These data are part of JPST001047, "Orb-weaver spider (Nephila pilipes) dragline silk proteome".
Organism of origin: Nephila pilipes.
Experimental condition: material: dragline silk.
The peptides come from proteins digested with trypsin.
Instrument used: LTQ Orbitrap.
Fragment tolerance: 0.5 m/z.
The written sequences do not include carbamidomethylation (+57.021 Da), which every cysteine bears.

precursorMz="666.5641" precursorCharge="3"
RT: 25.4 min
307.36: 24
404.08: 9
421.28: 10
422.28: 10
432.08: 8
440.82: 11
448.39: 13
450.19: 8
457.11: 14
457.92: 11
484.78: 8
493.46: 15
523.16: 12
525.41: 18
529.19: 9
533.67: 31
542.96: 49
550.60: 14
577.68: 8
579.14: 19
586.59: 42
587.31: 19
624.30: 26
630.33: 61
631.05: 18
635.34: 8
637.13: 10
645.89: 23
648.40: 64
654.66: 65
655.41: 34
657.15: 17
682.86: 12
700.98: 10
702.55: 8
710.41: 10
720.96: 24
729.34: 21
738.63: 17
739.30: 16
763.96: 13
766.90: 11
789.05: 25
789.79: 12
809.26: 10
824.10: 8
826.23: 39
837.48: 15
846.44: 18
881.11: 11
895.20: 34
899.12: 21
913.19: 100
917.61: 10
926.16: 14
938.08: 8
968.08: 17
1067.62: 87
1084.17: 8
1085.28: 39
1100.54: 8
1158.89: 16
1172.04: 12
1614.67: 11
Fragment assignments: y5 = 579.14, y7 +CS = 826.23, y8 +S = 913.19, y8 2+ = 457.11, y10 2+ +SV = 550.60, y11 2+ +C = 630.33, b4 = 523.16, b7 +N(deam)TC = 899.12, b7 2+ = 450.19, b8 2+ +S = 493.46, b9 +V = 1085.28, b9 2+ = 542.96, b10 2+ +S = 586.59, b12 2+ +CS = 710.41, b14 2+ +GT = 789.05, b15 2+ +N = 846.44, b16 2+ +C = 926.16, y3-NH3 = 404.08, y7-NH3 = 809.26, b7-H2O = 881.11, b8-H2O 2+ = 484.78, b10-H2O 2+ = 577.68, b13 2+ or y13 2+ = 738.63
Putative peptide: CDCSN(deam)TCSVSCSGTNCK
Confidence: 0.85
Modified residues: deamidation on N5; Chemical formula: C70H116N24O34S5; Matched intensity: 42%; Bond coverage: 10 of 16; Protein match: Spider silk-constituting element SpiCE-NMa2A1 (SpiCE-NMa2A1, A0A8X6UPN3); Protein positions: 63-79; Organism: Nephila pilipes; Neutral mass: 1996.670 Da; Order taken from the database: C1-S4, N5-T6, C11-S12, G13-T14